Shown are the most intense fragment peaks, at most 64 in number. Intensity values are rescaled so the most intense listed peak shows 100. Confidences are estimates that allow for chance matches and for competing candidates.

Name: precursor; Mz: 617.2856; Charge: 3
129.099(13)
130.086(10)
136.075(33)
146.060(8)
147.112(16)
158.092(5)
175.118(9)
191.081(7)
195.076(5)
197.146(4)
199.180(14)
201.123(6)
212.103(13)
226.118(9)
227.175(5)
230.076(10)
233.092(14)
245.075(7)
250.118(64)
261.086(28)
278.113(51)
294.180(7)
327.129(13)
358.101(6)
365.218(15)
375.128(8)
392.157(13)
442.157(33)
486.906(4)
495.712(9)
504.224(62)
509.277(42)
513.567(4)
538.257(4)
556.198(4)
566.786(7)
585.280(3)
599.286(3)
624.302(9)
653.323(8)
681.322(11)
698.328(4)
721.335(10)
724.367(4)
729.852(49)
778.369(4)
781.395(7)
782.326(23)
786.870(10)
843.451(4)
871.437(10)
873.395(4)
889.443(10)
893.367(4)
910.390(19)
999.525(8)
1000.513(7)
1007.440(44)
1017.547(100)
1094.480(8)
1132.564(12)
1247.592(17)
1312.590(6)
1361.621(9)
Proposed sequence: NYNPNDDPNIRGDAFK [0.99]
PTMs: none
Chemical formula: C79H116N24O28
Calculated monoisotopic mass: 1848.8391 Da
Precursor error: -2.2 ppm
Protein's organism: Sordaria macrospora
Measured neutral mass: 1848.835 Da
Residues the ladder does not order: N1-Y2, P8-D13
Peak identities: 147.11: y1, 294.18: y2, 365.22: y3, 1017.55: y9, 509.28: y9(2+), 1132.56: y10, 566.79: y10(2+), 1247.59: y11, 624.30: y11(2+), 1361.62: y12, 681.32: y12(2+), 729.85: y13(2+), 786.87: y14(2+), 278.11: b2, 392.16: b3, 130.09: y1-NH3, 999.53: y9-H2O, 1000.51: y9-NH3, 721.34: y13-NH3(2+), 778.37: y14-NH3(2+), 261.09: b2-NH3, 375.13: b3-NH3, 250.12: a2, 212.10: int NP, 230.08: int ND, 327.13: int PND, 442.16: int PNDD, 136.08: Y immonium
Probable co-eluting peptide: LLPQEDAYER, charge 2, m/z 617.31; its peaks: 175.12: y1, 227.18: b2, 538.26: y4, 782.33: y6, 910.39: y7, 1007.44: y8

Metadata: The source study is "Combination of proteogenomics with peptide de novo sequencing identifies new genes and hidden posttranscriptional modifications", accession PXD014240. Sampled organism(s): Sordaria macrospora. Experimental condition: strain: R19027 (wild type); genotype: wild type; genome: PRJNA391581; material: mycelium; time: 7 days; medium: BMM liquid medium; method: trypsin digestion, pH 8. Cleavage enzyme: trypsin.